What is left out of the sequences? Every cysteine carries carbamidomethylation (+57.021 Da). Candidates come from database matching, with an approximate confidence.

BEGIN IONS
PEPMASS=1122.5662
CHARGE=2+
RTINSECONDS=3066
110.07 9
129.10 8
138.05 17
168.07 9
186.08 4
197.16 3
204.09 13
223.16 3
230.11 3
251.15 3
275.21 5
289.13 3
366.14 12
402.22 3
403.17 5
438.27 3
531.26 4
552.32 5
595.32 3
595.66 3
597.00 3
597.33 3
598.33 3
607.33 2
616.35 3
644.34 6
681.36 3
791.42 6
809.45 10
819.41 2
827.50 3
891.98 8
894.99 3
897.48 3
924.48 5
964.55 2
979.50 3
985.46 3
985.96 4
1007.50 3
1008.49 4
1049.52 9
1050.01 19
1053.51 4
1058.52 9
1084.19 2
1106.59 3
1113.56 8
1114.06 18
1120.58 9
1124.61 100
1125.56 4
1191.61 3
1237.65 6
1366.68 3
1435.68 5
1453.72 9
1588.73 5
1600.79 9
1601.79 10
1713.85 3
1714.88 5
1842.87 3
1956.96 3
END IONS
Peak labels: 275.21 is y2, 438.27 is y3, 552.32 is y4, 681.36 is y5, 809.45 is y6, 924.48 is y7, 1053.51 is y8, 1237.65 is y10, 1366.68 is y11, 1453.72 is y12, 1600.79 is y13, 1713.85 is y14, 1058.52 is y17++, 289.13 is b2, 402.22 is b3, 531.26 is b4, 644.34 is b5, 791.42 is b6, 1007.50 is b8, 1120.58 is b9, 1191.61 is b10, 1435.68 is b12, 985.46 is b16++, 1049.52 is b17++, 129.10 is y1-H2O, 1050.01 is y17-NH3++, 616.35 is a5, 1113.56 is prec-H2O++, 1114.06 is prec-NH3++, 403.17 is internal CLE, 985.96 is b16++ isotope, 1008.49 is b8 isotope, 1601.79 is y13 isotope
Leading candidate: KCLELFSELAEDKENYKK
ID confidence: confident, 99%
Chemical formula: C99H158N24O33S
Calculated mass: 2243.1144 Da
Mass error: +1.5 ppm
Cleavages seen: 17 of 17
Taxon: Homo sapiens
Residues whose order the peaks leave open: none

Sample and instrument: The origin of the sample is Homo sapiens. Experimental condition: extract: whole proteome; method: triplex SILAC (light/medium/heavy), basic reversed-phase fractionation, Q Exactive; silac mix: light lenalidomide 1 uM, medium lenalidomide 10 uM, heavy DMSO; fraction: 04. Digestion of the proteins employed trypsin. Spectra were acquired by HCD fragmentation.